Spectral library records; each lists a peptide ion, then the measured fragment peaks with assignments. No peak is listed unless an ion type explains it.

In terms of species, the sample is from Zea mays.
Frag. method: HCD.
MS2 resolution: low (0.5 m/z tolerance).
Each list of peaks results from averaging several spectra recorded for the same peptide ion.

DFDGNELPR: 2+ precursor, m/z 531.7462
[175.16, 21] "y(1)"
[235.19, 100] "a(2)"
[245.19, 3] "b(2)-H2O"
[255.19, 10] "y(2)-NH3"
[263.15, 13] "b(2)"
[272.26, 31] "y(2)"
[367.34, 4] "y(3)-H2O"
[368.33, 9] "y(3)-NH3"
[378.23, 3] "b(3)"
[385.34, 16] "y(3)"
[386.33, 3] "y(3) M+1"
[496.34, 4] "y(4)-H2O"
[514.40, 16] "y(4)"
[515.37, 3] "y(4) M+1"
[628.45, 10] "y(5)"
[668.49, 3] "y(6)-NH3"
[685.46, 49] "y(6)"
[686.44, 11] "y(6) M+1"
[782.46, 6] "y(7)-H2O"
[783.45, 8] "y(7)-NH3"
[800.49, 77] "y(7)"
[801.45, 19] "y(7) M+1"
Reliability: 99%

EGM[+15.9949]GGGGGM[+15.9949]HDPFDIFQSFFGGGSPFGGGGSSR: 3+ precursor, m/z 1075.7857
[316.15, 8] "b(3)-H2O"
[411.33, 7] "y(9) 2+"
[445.35, 6] "y(5)-H2O"
[520.42, 8] "y(6)"
[577.34, 24] "y(7)"
[689.54, 20] "b(14) 2+"
[724.52, 10] "y(8)"
[746.06, 9] "b(15) 2+"
[804.50, 6] "y(9)-NH3"
[819.68, 7] "b(16) 2+"
[821.46, 69] "y(9)"
[822.48, 27] "y(9) M+1"
[908.52, 20] "y(10)"
[909.52, 10] "y(10) M+1"
[918.05, 10] "b(18)-H2O 2+"
[965.60, 23] "y(11)"
[966.52, 9] "y(11) M+1"
[1000.42, 10] "b(11)-H2O or b(19) 2+"
[1018.39, 10] "b(11)"
[1022.57, 34] "y(12)"
[1023.50, 15] "y(12) M+1"
[1061.64, 6] "y(13)-H2O"
[1062.59, 6] "y(13)-NH3"
[1079.54, 100] "y(13)"
[1080.56, 47] "y(13) M+1"
[1226.65, 68] "y(14)"
[1227.60, 46] "y(14) M+1"
[1262.55, 5] "b(13)"
[1359.58, 12] "b(14)-H2O"
[1360.59, 7] "b(14)-H2O M+1"
[1373.74, 22] "y(15)"
[1374.70, 15] "y(15) M+1"
[1377.55, 8] "b(14)"
[1460.70, 27] "y(16)"
[1461.73, 17] "y(16) M+1"
[1472.69, 8] "b(15)-H2O"
[1490.72, 8] "b(15)"
[1491.73, 8] "b(15) M+1"
[1588.87, 7] "y(17)"
Reliability: 99%

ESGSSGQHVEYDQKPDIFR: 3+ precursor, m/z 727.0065
[175.15, 14] "y(1)"
[199.14, 8] "b(2)-H2O"
[324.22, 7] "y(5) 2+"
[343.27, 6] "b(4)-H2O"
[435.39, 24] "y(3)"
[550.43, 16] "y(4)"
[551.40, 7] "y(4) M+1"
[591.33, 6] "y(9) 2+"
[647.46, 100] "y(5)"
[648.44, 21] "y(5) M+1"
[705.61, 8] "y(11) 2+"
[721.35, 20] "parent-H2O 3+"
[752.48, 10] "b(8)-H2O"
[770.45, 5] "b(8)"
[774.12, 27] "y(12) 2+"
[851.49, 9] "b(9)-H2O"
[866.47, 8] "y(14) 2+"
[903.57, 9] "y(7)"
[909.95, 10] "y(15) 2+"
[980.43, 11] "b(10)-H2O"
[982.31, 11] "y(17) 2+"
[1181.68, 5] "y(9)"
[1258.61, 9] "b(12)-H2O"
[1259.68, 7] "b(12)-H2O M+1"
[1276.63, 6] "b(12)"
[1310.81, 10] "y(10)"
[1311.79, 6] "y(10) M+1"
Reliability: 99%